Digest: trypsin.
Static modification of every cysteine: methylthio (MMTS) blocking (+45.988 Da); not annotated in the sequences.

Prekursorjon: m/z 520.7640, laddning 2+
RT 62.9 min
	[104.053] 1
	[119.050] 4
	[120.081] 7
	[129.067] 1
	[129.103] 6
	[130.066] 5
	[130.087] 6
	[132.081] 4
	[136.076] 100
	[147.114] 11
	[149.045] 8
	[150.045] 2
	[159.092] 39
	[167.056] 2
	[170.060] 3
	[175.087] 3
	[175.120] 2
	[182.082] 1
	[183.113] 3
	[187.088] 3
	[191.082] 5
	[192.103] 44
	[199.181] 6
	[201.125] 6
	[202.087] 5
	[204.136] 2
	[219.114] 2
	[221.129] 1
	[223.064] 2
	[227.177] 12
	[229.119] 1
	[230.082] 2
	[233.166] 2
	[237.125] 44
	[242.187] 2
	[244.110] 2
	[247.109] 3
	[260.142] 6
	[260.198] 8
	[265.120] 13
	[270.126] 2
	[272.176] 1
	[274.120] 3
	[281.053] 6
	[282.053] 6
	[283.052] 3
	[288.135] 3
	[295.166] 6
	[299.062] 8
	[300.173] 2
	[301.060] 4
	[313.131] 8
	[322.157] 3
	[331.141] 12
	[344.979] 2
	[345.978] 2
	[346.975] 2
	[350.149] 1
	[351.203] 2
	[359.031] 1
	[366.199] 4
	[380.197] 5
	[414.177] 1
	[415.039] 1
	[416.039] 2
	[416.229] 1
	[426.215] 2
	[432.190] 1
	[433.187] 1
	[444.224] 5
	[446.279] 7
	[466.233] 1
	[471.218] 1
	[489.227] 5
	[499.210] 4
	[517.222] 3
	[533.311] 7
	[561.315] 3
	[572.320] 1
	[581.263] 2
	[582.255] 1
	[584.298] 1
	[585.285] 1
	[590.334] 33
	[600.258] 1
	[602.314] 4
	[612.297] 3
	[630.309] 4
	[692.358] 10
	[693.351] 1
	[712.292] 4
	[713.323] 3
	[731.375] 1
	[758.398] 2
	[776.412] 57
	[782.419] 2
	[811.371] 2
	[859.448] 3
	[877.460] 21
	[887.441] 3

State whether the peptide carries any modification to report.
No, none to report.

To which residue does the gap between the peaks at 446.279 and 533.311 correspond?
A gap of 87.032 fits serine (S), residue mass 87.032.

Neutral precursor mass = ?
Applying (m/z − 1.00728) × 2 yields 1039.513 Da.

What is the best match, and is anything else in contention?
YTWGSWLK
ID confidence: 99%

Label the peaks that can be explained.
136.076 is immonium Y | 776.412 is y6+ | 237.125 is a2+ | 159.092 is immonium W | 590.334 is y5+ | 877.460 is y7+ | 265.120 is b2+ | 331.141 is int(WGS) | 147.114 is y1+ | 260.198 is y2+ | 313.131 is int(WGS-H2O) | 446.279 is y3+ | 533.311 is y4+ | 129.103 is y1-H2O+ | 130.087 is y1-NH3+ | 260.142 is int(TW-CO) | 380.197 is y6-NH3++ | 444.224 is int(GSWL) | 517.222 is int(WGSW) | 288.135 is int(TW) | 859.448 is y7-H2O+ | 274.120 is int(SW) | 247.109 is b2-H2O+ | 758.398 is y6-H2O+ | 244.110 is int(WG) | 300.173 is int(WL) | 270.126 is int(TW-H2O) | 242.187 is y2-H2O+ | 272.176 is int(WL-CO) | 432.190 is int(TWGS) | 433.187 is b3-H2O+ | 572.320 is y5-H2O+

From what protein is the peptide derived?
Altered inheritance of mitochondria protein 9, mitochondrial (AIM9, P40053), residues 61 to 68.

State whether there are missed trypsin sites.
The peptide contains none.

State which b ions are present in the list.
b2.